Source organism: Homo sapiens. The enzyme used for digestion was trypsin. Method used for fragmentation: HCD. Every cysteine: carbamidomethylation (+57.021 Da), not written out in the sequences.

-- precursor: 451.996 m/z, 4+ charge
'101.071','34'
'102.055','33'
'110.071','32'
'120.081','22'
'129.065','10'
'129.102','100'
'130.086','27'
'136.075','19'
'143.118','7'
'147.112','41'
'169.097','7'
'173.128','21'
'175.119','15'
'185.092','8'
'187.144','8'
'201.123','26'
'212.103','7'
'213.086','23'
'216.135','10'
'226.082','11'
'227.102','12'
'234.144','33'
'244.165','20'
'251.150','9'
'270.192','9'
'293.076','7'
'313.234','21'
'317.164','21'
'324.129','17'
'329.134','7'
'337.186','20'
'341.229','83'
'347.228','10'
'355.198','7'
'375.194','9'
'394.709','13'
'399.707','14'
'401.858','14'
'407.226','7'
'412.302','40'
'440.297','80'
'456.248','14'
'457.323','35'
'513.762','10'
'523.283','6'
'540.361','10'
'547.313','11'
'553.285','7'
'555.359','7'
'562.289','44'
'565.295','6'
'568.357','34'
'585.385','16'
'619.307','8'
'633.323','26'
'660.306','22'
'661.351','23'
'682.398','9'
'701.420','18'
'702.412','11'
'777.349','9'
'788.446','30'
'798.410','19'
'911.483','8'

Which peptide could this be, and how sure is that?
RLAVQNPDLHNAELSK [99%]

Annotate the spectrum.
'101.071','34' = imm. Q
'102.055','33' = imm. E
'110.071','32' = imm. H
'120.081','22' = ?
'129.065','10' = ?
'129.102','100' = y1-H2O
'130.086','27' = y1-NH3
'136.075','19' = ?
'143.118','7' = ?
'147.112','41' = y1
'169.097','7' = ?
'173.128','21' = internal-LS-CO
'175.119','15' = ?
'185.092','8' = internal-PD-CO
'187.144','8' = ?
'201.123','26' = internal-LS
'212.103','7' = internal-NP
'213.086','23' = internal-PD
'216.135','10' = y2-H2O
'226.082','11' = ?
'227.102','12' = ?
'234.144','33' = y2
'244.165','20' = ?
'251.150','9' = internal-LH
'270.192','9' = b2
'293.076','7' = ?
'313.234','21' = a3
'317.164','21' = ?
'324.129','17' = ?
'329.134','7' = ?
'337.186','20' = ?
'341.229','83' = b3
'347.228','10' = y3
'355.198','7' = ?
'375.194','9' = y10(3+)
'394.709','13' = ?
'399.707','14' = y7(2+)
'401.858','14' = ?
'407.226','7' = ?
'412.302','40' = a4
'440.297','80' = b4
'456.248','14' = y8(2+)
'457.323','35' = ?
'513.762','10' = y9(2+)
'523.283','6' = ?
'540.361','10' = a5
'547.313','11' = y5
'553.285','7' = y10-H2O(2+)
'555.359','7' = ?
'562.289','44' = y10(2+)
'565.295','6' = ?
'568.357','34' = b5
'585.385','16' = ?
'619.307','8' = y11(2+)
'633.323','26' = ?
'660.306','22' = ?
'661.351','23' = y6
'682.398','9' = b6
'701.420','18' = ?
'702.412','11' = ?
'777.349','9' = ?
'788.446','30' = ?
'798.410','19' = y7
'911.483','8' = y8

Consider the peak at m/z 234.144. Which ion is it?
m/z 234.144, ion y2, the last 2 residues (SK), charge 1+.

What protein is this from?
Transcription factor SOX-7 (SOX7, Q9BT81), residues 62 to 77.

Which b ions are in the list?
b2, b3, b4, b5 and b6.